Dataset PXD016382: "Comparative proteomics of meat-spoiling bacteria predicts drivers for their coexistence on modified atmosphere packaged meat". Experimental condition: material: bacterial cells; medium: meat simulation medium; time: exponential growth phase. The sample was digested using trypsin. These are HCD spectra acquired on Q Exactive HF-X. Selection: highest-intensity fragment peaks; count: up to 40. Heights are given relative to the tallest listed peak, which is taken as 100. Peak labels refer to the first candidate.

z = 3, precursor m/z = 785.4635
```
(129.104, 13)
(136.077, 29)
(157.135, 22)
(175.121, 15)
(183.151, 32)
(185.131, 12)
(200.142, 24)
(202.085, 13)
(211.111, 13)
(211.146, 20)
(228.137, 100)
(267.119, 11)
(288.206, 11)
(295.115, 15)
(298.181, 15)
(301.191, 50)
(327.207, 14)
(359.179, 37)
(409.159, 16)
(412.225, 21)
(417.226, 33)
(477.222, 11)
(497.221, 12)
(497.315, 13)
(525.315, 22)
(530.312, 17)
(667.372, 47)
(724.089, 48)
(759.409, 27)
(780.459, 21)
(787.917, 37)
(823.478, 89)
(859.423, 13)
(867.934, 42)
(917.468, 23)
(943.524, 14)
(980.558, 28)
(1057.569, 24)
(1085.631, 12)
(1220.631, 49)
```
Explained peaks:
  301.191 y3
  823.478 y15^2
  980.558 y18^2
  1085.631 y20^2
  724.089 y20^3
  185.131 b2
  129.104 y1-H2O
  327.207 y6-H2O^2
  157.135 a2
  298.181 int(PLS)
  412.225 int(PLSN)
Proposed peptide: ALPLSNIPEGTLIHNIELKPGK
Posterior probability: 60%
Measured neutral mass: 2353.369 Da